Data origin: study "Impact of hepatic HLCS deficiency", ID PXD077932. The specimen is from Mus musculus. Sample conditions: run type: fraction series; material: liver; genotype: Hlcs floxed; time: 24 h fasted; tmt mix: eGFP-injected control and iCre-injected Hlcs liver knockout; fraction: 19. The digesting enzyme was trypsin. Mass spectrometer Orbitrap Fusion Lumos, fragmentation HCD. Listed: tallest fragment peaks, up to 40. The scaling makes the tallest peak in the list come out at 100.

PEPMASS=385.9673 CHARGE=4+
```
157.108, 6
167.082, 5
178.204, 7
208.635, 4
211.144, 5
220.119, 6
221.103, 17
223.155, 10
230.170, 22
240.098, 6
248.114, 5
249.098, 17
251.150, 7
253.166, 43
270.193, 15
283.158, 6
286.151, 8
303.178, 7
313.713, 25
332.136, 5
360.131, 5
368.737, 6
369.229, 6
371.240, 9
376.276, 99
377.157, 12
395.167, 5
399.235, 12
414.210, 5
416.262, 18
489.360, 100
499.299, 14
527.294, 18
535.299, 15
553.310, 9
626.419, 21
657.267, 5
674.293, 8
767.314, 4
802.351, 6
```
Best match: LREQMEQHLK(+229.16) (secure, 99%)
PTMs: a TMT 6/10/11-plex tag on K10
Formula: C63[13C]4H114N19[15N]O19S
Calculated mass: 1539.8394 Da
Precursor mass error: +0.4 ppm
Cleavages seen: 6 of 9
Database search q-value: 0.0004
Protein match: Medium-chain acyl-CoA ligase ACSF2, mitochondrial (Acsf2, Q8VCW8)
Species: Mus musculus
Peak labels:
internal HL-CO	223.16
tag ion	230.17
internal HL	251.15
b2-NH3+	253.17
b2+	270.19
internal RE	286.15
y3++	313.71
y4-NH3++	369.23
a3+	371.24
y1+	376.28
internal EQH-H2O	377.16
internal EQH	395.17
b3+	399.24
internal REQ	414.21
y2+	489.36
a4+	499.30
b4+	527.29
y3+	626.42